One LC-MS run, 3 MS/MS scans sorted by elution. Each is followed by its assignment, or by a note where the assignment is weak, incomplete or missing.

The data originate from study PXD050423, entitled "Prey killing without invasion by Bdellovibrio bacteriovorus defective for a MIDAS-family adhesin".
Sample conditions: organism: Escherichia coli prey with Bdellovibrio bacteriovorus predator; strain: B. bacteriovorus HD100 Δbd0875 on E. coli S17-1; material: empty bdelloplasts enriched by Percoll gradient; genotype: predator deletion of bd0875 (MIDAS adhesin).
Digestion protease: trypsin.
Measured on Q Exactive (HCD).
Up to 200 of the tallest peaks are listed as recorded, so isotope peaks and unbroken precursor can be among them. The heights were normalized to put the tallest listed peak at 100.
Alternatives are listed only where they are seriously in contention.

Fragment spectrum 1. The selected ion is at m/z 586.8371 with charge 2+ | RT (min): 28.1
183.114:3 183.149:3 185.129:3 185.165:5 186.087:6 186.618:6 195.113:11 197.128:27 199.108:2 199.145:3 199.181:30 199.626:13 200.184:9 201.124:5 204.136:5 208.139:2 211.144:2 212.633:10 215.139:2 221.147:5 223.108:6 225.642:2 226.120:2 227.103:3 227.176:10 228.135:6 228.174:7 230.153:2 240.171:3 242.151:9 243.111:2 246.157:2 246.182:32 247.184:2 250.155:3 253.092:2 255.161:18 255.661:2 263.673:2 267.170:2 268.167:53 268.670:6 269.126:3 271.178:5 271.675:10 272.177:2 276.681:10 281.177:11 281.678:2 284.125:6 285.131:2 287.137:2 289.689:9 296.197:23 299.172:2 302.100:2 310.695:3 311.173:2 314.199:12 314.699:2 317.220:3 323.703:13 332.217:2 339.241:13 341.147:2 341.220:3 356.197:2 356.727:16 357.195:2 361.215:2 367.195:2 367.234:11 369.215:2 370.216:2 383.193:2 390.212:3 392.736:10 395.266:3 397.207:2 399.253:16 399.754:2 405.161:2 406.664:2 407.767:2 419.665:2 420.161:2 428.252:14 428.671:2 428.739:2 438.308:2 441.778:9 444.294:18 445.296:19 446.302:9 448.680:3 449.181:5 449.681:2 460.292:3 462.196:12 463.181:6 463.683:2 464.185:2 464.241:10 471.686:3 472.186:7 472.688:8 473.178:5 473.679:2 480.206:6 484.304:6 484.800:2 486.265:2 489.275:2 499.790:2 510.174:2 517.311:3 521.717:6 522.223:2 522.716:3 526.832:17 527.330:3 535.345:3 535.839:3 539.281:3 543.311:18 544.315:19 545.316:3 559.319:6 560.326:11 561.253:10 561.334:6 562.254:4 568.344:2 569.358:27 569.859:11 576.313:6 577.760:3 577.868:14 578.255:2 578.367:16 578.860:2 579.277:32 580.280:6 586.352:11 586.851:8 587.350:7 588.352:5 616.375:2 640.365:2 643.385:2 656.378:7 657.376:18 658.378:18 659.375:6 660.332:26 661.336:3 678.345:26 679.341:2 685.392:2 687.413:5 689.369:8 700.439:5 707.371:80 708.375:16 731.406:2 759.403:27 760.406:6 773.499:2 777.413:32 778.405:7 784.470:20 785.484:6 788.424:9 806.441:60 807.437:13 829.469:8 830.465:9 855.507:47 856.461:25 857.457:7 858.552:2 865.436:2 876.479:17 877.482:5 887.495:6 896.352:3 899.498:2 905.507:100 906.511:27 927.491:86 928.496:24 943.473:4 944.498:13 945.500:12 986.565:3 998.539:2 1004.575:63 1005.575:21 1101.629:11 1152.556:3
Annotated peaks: y2 at 246.182; y3 at 383.193; y5 at 539.281; y7 at 707.371; y8 at 806.441; y9 at 905.507; y10 at 1004.575; y11 at 1101.629; b3 at 268.167; b4 at 367.234; b10 at 927.491; y8-H2O at 788.424; y9-H2O at 887.495; y10-H2O at 986.565; b3-H2O at 250.155; a3 at 240.171; a4 at 339.241; a10 at 899.498; internal PAG at 226.120; internal AGV at 228.135; internal PVV at 296.197; internal PVVV at 395.266; internal PAGVD(na) at 462.196; y2 iso1 at 247.184; y7 iso1 at 708.375; y8 iso1 at 807.437; y9 iso1 at 906.511; b10 iso1 at 928.496; y10 iso1 at 1005.575
Peptide: APVVVPAGVDVK + a sodium ion in place of a proton (+21.982 Da) (site open) (prob. 90%)

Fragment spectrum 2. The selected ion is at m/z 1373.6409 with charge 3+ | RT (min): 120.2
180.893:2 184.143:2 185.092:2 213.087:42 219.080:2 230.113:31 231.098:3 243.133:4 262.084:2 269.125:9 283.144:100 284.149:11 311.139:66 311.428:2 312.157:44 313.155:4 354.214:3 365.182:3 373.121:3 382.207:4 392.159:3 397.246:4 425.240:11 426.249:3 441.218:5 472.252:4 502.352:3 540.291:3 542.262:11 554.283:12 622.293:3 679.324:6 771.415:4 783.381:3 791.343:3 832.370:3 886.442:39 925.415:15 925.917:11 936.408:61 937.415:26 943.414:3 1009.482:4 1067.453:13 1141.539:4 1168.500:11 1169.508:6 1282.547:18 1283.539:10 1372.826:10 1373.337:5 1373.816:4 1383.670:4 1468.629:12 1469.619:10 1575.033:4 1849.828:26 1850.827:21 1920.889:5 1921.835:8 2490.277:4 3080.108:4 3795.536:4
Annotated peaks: y3 at 441.218; y4 at 542.262; y5 at 679.324; y7 at 936.408; y8 at 1067.453; y9 at 1168.500; y10 at 1282.547; y11 at 1468.629; y12 2+ at 791.343; y15 at 1849.828; y15 2+ at 925.415; y16 at 1920.889; b2 at 311.139; b5 at 622.293; a2 at 283.144; a3 at 382.207; internal PD-CO at 185.092; internal PD at 213.087; internal SM at 219.080; internal ET at 231.098; internal LE at 243.133; internal TC(cam) at 262.084; internal PGN at 269.125; internal VPD at 312.157; internal PDVL at 425.240; internal PDVLE at 554.283; a2 iso1 at 284.149; y15 2+ iso1 at 925.917; y7 iso1 at 937.415; y9 iso1 at 1169.508; y15 iso1 at 1850.827
Peptide: YFVPDVLETC(cam)QLSMGLTELAPGNLWNTMPC(cam)HTHER isolated at M+2 (prob. 80%); else YFVPDVLETC(cam)Q(deam)LSMGLTELAPGNLWNTMPC(cam)HTHER isolated at M+1 (prob. 10%)

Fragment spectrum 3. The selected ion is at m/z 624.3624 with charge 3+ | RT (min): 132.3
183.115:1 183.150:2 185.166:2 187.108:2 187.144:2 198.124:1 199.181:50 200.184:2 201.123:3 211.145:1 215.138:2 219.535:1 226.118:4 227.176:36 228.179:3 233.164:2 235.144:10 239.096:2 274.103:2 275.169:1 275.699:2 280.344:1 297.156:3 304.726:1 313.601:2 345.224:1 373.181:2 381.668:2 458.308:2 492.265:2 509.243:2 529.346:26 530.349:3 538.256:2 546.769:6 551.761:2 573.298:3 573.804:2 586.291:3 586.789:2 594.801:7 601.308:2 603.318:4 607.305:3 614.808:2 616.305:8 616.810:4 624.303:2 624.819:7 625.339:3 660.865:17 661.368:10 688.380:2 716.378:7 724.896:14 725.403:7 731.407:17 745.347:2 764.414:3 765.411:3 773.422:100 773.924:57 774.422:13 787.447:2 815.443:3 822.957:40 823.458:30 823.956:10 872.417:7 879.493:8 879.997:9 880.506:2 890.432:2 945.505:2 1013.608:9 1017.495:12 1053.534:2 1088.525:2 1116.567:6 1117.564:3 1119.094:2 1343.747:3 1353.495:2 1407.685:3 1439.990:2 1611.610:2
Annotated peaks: y3 at 345.224; y4 at 458.308; y5 at 529.346; y13 2+ at 660.865; y14 2+ at 724.896; y15 2+ at 773.422; y16 2+ at 822.957; y17 2+ at 879.493; b2 at 227.176; y14-NH3 2+ at 716.378; y15-H2O 2+ at 764.414; a2 at 199.181; internal VS at 187.108; internal PQ-CO at 198.124; internal PQ at 226.118; internal PQA at 297.156; a2 iso1 at 200.184; b2 iso1 at 228.179; y5 iso1 at 530.349; y13 2+ iso1 at 661.368; y14 2+ iso1 at 725.403; y15 2+ iso1 at 773.924; y15 2+ iso2 at 774.422; y16 2+ iso1 at 823.458; y16 2+ iso2 at 823.956; y17 2+ iso1 at 879.997; y17 2+ iso2 at 880.506
Peptide: IIVPQALVNAVSDALVAR and a sodium ion in place of a proton (+21.982 Da), position not fixed by the fragments (prob. 40%)